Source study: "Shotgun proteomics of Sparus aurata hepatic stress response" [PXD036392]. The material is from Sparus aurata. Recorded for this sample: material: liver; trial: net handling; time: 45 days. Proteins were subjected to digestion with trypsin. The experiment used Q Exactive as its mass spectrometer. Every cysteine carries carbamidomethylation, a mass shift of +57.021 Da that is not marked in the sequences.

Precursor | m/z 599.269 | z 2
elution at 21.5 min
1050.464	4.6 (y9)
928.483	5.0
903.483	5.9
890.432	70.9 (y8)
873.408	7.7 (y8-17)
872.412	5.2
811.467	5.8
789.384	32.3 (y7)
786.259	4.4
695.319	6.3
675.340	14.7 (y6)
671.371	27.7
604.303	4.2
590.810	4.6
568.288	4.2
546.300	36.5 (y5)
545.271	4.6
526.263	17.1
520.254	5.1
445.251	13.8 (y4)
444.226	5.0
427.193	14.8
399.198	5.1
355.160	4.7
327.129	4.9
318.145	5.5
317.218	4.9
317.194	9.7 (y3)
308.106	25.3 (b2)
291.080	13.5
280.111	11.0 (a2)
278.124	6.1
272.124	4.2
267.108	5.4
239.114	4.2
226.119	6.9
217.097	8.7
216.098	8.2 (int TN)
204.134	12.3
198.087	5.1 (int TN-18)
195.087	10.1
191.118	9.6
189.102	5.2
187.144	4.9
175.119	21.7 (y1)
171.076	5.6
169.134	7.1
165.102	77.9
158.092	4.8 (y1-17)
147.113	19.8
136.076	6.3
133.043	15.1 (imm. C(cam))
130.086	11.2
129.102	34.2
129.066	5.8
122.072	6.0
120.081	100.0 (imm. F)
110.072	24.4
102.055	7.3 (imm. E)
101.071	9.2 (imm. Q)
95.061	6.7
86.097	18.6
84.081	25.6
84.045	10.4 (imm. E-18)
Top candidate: FCTNETQAAR
Chance of being right: 99%
Alternative assignments: none
Modified residues: only the fixed ones
Elemental formula: C48H76N16O18S
Theoretical neutral mass: 1196.5244 Da
Matched intensity: 46%
Bonds covered: 8 of 9
From protein: Phospholysine phosphohistidine inorganic pyrophosphate phosphatase (LHPP, A0A671YB11)
Organism: Sparus aurata
Probable co-eluting peptide: STTHVPQELGK (2+), giving 147.113 = y1, 204.134 = y2, 317.218 = y3, 427.193 = b4, 526.263 = b5, 671.371 = y6